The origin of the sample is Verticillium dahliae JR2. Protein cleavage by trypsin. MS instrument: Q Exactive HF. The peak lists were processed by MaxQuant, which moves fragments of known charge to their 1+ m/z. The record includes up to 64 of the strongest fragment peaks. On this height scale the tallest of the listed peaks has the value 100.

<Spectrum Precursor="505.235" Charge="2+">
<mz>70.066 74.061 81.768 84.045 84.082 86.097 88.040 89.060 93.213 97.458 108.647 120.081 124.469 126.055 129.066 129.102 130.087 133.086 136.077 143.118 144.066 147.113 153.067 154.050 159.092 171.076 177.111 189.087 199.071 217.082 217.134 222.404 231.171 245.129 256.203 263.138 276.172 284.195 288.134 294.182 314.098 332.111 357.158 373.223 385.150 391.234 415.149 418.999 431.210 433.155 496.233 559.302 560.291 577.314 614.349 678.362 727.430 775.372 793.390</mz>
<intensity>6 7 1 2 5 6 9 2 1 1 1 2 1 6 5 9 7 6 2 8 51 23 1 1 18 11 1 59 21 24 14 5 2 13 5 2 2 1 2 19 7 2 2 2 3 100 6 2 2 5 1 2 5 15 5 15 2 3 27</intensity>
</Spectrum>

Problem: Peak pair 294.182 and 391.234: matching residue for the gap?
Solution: The spacing comes out at 97.052. That corresponds to proline (P), residue mass 97.053.

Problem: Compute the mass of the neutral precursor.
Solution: The expression (m/z − 1.00728) × 2 evaluates to 1008.455 Da.

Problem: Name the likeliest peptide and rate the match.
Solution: DTDTWPFK
Estimated probability: 99%

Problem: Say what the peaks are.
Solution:
70.066	Imm-P
74.061	Imm-T
84.082	Imm-K-NH3
88.040	a1
120.081	Imm-F
129.102	y1-H2O
130.087	y1-NH3
147.113	y1
159.092	Imm-W
189.087	a2
199.071	b2-H2O
217.082	b2
217.134	int PF-CO
245.129	int PF
276.172	y2-H2O
288.134	int TW
294.182	y2
314.098	b3-H2O
332.111	b3
373.223	y3-H2O
391.234	y3
415.149	b4-H2O
431.210	int WPF
433.155	b4
496.233	prec-H2O++
559.302	y4-H2O
560.291	y4-NH3
577.314	y4
678.362	y5
775.372	y6-H2O
793.390	y6

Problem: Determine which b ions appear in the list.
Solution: b2, b3 and b4.

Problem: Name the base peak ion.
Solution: m/z 391.234 corresponds to y3, i.e. the last 3 residues (PFK), charge 1+.

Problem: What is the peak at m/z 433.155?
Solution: Identity of m/z 433.155: b4 - the first 4 residues (DTDT), charge 1+.

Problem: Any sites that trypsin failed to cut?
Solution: None present.